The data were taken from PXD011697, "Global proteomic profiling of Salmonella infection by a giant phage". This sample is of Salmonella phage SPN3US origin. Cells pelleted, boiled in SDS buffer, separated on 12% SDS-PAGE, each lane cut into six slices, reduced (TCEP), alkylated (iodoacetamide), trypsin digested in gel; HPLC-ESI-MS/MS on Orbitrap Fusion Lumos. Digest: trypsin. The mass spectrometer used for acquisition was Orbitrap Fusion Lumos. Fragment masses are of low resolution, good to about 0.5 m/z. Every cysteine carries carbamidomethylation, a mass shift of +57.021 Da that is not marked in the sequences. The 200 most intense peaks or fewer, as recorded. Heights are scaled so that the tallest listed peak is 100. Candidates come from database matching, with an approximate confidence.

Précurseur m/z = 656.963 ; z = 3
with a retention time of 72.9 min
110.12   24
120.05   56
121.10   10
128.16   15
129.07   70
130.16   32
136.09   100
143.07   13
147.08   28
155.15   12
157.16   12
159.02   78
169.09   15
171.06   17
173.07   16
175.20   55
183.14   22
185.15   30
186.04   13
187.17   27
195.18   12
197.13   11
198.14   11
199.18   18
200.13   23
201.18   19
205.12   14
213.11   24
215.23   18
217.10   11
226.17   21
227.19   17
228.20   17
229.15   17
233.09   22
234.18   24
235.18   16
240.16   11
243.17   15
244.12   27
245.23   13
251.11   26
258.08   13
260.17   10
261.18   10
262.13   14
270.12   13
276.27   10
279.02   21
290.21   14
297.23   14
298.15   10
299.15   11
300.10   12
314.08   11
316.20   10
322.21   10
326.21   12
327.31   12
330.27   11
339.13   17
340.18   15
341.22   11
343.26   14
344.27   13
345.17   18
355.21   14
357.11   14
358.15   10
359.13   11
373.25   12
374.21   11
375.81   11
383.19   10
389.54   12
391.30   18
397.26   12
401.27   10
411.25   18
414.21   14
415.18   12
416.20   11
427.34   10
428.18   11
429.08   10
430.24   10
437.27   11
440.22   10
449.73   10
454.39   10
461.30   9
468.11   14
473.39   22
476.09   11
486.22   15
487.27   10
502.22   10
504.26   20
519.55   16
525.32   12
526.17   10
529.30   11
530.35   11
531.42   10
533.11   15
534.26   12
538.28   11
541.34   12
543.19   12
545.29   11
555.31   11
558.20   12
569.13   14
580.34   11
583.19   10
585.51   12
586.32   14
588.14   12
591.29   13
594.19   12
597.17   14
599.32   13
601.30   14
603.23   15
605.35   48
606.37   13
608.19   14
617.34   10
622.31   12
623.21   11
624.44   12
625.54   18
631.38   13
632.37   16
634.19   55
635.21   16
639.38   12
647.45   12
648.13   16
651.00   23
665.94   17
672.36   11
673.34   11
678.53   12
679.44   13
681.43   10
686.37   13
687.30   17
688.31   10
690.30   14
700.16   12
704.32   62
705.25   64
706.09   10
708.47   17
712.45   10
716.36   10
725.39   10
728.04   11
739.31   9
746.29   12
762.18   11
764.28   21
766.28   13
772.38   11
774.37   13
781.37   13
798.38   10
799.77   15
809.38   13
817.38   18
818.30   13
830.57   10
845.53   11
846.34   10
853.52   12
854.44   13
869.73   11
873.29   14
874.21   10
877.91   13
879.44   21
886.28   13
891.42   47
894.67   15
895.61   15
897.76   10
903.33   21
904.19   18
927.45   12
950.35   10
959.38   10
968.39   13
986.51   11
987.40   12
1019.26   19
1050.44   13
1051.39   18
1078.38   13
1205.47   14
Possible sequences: {"YDEDKIWQWATNEDR": "secure"}
Modified residues: none
Elemental formula: C87H121N23O30
Intensity explained: 16%
Bond coverage: 9 of 14
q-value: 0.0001
Source protein: Uncharacterized protein (SPN3US_0024, G5DEB7)
Protein's organism: Salmonella phage
Observed mass: 1967.867 Da
Order not fixed by the main ion series: Y1-D2, E3-I6, N12-E13
Fragment annotation: y1 = 175.20, y2 = 290.21, y4 = 533.11, y5 = 634.19, y6 = 705.25, y7 = 891.42, y9 = 1205.47, b2 = 279.02, b6 = 764.28, b7 = 950.35, b8 = 1078.38, immonium Y = 136.09, immonium W = 159.02, y5 isotope = 635.21, y6 isotope = 706.09